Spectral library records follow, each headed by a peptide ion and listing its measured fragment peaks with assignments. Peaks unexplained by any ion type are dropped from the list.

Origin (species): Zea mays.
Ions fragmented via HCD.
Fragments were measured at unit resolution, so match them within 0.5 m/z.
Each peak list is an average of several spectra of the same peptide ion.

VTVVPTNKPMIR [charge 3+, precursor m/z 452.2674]
```
157.18[8] [y1-H2O+]
173.15[63] [a2+]
175.14[30] [y1+]
201.13[52] [b2+]
282.23[18] [b3-H2O+]
300.24[8] [b3+]
381.29[21] [b4-H2O+]
430.38[16] [y7++]
470.04[18] [y8-H2O++]
478.92[98] [y8++]
499.37[10] [y4-NH3+]
516.40[81] [y4+]
517.38[16] [y4+ M+1]
528.41[31] [y9++]
626.45[9] [y5-H2O+]
644.51[19] [y5+]
741.50[7] [y6-NH3+]
758.51[35] [y6+]
759.51[11] [y6+ M+1]
859.58[36] [y7+]
860.58[12] [y7+ M+1]
956.63[100] [y8+]
957.62[29] [y8+ M+1]
```
Match probability: 0.99

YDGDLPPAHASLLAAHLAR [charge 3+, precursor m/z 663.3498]
```
175.16[30] [y1+]
308.26[18] [a3+]
359.30[22] [y3+]
376.35[12] [y7++]
536.36[33] [a5+]
564.33[14] [b5+]
567.42[41] [y5+]
580.62[47] [y11++]
616.12[19] [y12++]
734.53[16] [y7-NH3+]
951.67[95] [y9+]
1022.73[100] [y10+]
1023.70[45] [y10+ M+1]
1159.74[43] [y11+]
1230.79[26] [y12+]
1231.80[13] [y12+ M+1]
1327.84[72] [y13+]
1424.93[17] [y14+]
```
Match probability: 0.99